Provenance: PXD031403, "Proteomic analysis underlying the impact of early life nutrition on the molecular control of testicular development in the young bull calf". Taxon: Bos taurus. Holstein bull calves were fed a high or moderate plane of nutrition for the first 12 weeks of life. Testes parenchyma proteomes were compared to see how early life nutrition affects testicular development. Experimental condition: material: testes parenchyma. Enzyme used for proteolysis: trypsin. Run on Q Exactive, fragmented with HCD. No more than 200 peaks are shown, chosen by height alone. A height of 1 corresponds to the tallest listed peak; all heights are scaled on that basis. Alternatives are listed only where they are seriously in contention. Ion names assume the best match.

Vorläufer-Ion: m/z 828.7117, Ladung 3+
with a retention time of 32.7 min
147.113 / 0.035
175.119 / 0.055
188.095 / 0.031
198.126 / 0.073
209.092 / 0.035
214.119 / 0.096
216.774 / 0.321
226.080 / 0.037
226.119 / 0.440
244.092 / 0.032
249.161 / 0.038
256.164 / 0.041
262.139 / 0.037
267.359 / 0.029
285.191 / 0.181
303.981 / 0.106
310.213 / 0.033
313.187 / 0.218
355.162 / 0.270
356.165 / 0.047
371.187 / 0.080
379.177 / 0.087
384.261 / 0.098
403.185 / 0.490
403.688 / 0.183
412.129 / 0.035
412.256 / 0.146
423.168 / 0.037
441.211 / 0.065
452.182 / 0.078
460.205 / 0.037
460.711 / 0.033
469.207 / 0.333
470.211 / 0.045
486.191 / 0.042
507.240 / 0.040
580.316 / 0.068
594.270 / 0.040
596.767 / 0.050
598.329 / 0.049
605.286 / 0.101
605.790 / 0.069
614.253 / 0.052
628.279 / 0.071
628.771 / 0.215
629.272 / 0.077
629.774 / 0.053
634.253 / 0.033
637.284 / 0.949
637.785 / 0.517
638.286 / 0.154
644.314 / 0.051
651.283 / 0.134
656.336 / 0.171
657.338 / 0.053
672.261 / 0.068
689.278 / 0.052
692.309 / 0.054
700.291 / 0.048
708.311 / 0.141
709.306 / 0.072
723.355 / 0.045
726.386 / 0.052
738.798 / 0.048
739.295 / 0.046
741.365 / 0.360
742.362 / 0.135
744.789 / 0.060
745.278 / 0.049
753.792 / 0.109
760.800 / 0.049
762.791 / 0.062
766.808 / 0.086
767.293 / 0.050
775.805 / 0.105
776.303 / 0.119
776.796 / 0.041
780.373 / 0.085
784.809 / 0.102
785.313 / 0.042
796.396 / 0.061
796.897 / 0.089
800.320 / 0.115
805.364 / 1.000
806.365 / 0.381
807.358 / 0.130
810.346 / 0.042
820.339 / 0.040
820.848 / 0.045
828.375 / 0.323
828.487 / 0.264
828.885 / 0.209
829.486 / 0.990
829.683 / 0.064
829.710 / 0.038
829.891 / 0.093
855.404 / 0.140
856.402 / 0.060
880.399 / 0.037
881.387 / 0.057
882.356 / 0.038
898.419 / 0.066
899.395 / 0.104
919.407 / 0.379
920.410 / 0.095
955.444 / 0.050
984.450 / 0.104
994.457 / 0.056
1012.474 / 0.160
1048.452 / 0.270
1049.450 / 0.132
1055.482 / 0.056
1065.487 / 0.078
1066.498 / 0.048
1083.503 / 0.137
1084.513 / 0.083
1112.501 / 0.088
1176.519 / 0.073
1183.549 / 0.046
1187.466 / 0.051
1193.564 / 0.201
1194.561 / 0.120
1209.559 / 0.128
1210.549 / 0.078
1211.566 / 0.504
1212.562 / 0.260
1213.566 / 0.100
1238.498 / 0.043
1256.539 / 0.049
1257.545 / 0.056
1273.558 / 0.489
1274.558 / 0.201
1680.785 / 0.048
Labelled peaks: y(1) +R = 175.12; y(3) +GM(ox) = 379.18; y(4) +Q = 507.24; y(5) +S = 594.27; y(6) +G = 651.28; y(7) +G = 708.31; y(8) +P = 805.36; y(8)²⁺ = 403.19; y(9) +N = 919.41; y(9)²⁺ = 460.21; y(10) +E = 1048.45; y(11) +Q = 1176.52; y(12) +P = 1273.56; y(12)²⁺ = 637.28; b(3) +GVG = 214.12; b(4) +V = 313.19; b(5) +V = 412.26; b(7) +GE = 598.33; b(8) +Q = 726.39; b(10) +GD = 898.42; b(11) +G = 955.44; b(12) +G = 1012.47; b(13) +A = 1083.50; b(14) +Q = 1211.57; y(6)-NH3 = 634.25; y(7)-CH4SO = 644.31; y(8)-CH4SO = 741.37; y(8)-CH4SO²⁺ = 371.19; y(9)-CH4SO = 855.40; y(10)-CH4SO = 984.45; y(12)-CH4SO = 1209.56; y(12)-NH3 = 1256.54; y(12)-CH4SO²⁺ = 605.29; y(12)-H2O²⁺ = 628.28; y(12)-NH3²⁺ = 628.77; y(13)-H2O²⁺ = 692.31; b(7)-H2O = 580.32; b(10)-NH3 = 881.39; b(12)-H2O = 994.46; b(13)-H2O = 1065.49; b(14)-H2O = 1193.56; a(4) = 285.19; a(5) = 384.26; int. QP-CO = 198.13; int. EN-H2O = 226.08; int. QP = 226.12; int. EN = 244.09; int. VGV = 256.16; int. PQE = 355.16; int. PQEN = 469.21; int. PQE M+1 = 356.17; y(8)²⁺ M+1 = 403.69; y(9)²⁺ M+1 = 460.71; int. PQEN M+1 = 470.21; y(12)-CH4SO²⁺ M+1 = 605.79; y(12)-NH3²⁺ M+1 = 629.27; y(12)-NH3²⁺ M+2 = 629.77; y(12)²⁺ M+1 = 637.79; y(12)²⁺ M+2 = 638.29; y(8)-CH4SO M+1 = 742.36; y(8) M+1 = 806.37; y(9)-CH4SO M+1 = 856.40; y(9) M+1 = 920.41; y(10) M+1 = 1049.45; b(13)-H2O M+1 = 1066.50; b(13) M+1 = 1084.51; b(14)-H2O M+1 = 1194.56; b(14) M+1 = 1212.56; b(14) M+2 = 1213.57; y(12)-NH3 M+1 = 1257.55; y(12) M+1 = 1274.56
Interpretation: GVGVVGEQGDGGAQPQENPGGSQGM(ox)R (99%)
Mass error: +1.5 ppm
Explained intensity: 68%
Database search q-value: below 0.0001
Protein's organism: Bos taurus
Order not shown by the fragments: G1-G3, G6-E7, G9-D10, G24-M25